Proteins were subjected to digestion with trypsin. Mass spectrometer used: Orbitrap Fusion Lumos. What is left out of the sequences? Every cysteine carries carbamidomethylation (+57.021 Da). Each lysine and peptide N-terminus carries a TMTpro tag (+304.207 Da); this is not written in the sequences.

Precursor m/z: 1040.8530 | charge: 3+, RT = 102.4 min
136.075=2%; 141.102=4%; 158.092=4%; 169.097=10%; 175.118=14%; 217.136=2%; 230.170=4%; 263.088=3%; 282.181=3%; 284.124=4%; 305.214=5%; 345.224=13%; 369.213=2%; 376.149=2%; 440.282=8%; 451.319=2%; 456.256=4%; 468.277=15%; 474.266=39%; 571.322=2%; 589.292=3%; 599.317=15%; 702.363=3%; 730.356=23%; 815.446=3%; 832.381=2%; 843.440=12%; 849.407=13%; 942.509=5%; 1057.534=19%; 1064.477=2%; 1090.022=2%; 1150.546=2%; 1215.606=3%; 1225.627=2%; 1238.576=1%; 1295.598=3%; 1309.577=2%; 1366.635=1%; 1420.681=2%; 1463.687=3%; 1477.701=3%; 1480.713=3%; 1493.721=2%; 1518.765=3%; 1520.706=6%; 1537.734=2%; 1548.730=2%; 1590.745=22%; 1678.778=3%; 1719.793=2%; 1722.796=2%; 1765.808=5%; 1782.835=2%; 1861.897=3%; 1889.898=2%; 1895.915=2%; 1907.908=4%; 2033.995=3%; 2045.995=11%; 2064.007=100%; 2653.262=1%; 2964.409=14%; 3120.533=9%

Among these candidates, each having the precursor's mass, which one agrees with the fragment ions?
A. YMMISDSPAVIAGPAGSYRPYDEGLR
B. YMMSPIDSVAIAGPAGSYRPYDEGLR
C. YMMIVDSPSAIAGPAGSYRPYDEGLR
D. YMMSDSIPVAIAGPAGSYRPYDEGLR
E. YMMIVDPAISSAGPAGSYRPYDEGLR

Selected: E, YMMIVDPAISSAGPAGSYRPYDEGLR.

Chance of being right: 99%
Peak assignments: {"2064.007": "y20", "474.266": "y4", "730.356": "b3", "1057.534": "b6", "468.277": "b1", "599.317": "b2", "175.118": "y1", "849.407": "y7", "345.224": "y3", "843.440": "b4", "2045.995": "y20-18", "169.097": "internal-PA", "3120.533": "p", "440.282": "a1", "1520.706": "y14-17", "942.509": "b5", "305.214": "intact tag", "1765.808": "y17-17", "141.102": "internal-PA-28", "284.124": "internal-DPA", "158.092": "y1-17", "456.256": "y4-18", "1463.687": "y13-17", "1295.598": "y11-17", "282.181": "internal-PAI", "263.088": "internal-MM", "702.363": "a3", "1678.778": "y16-17", "1480.713": "y13", "815.446": "a4", "589.292": "y5", "1782.835": "y17", "136.075": "Imm-Y", "376.149": "internal-PYD", "1225.627": "b8", "1537.734": "y14", "369.213": "internal-PAIS", "832.381": "y7-17", "1895.915": "y18", "571.322": "a2", "1090.022": "y21^2+", "1238.576": "y10-17", "1366.635": "y12-17", "2653.262": "y25"}